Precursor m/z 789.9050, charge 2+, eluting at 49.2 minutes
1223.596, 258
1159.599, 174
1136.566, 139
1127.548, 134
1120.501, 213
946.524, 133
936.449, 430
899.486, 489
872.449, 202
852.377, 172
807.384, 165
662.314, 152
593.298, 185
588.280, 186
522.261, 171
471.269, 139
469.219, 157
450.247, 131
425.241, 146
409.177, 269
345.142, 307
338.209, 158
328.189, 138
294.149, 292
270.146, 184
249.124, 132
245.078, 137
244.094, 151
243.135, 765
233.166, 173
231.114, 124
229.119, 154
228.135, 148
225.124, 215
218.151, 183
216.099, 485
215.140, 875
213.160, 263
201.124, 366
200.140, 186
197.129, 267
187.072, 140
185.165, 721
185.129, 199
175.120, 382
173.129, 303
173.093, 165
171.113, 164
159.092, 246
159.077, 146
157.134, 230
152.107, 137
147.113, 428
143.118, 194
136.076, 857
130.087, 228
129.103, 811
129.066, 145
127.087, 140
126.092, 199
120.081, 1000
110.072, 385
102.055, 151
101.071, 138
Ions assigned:
215.140: a2
129.103: y1-18
243.135: b2
936.449: y8
147.113: y1
294.149: y2
409.177: y3
1223.596: y11
130.087: y1-17
225.124: b2-18
872.449: y8-64
593.298: y5
1159.599: y11-64
522.261: y4
338.209: b3-18
102.055: a1
425.241: b4-18
1136.566: y10
101.071: immonium Q
Likeliest peptide: ELISSLSQQALDM(ox)K
Confidence in the match: confident
PTMs: oxidation on M13; Monoisotopic mass: 1577.7971 Da; Share of listed intensity explained: 35%; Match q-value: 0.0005; Observed mass: 1577.795 Da; Residues the ladder does not order: E1-L2, S5-L6, S7-Q9

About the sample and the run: Recorded for this sample: organism: mouse cecal microbiota; treatment: 100% U-13C glucose labelling; medium: deoxygenated M9 medium with 0.3 g/L sodium thioglycolate; setting: anaerobic incubation. Proteolysis: trypsin. Acquisition: HCD on Orbitrap Fusion Lumos.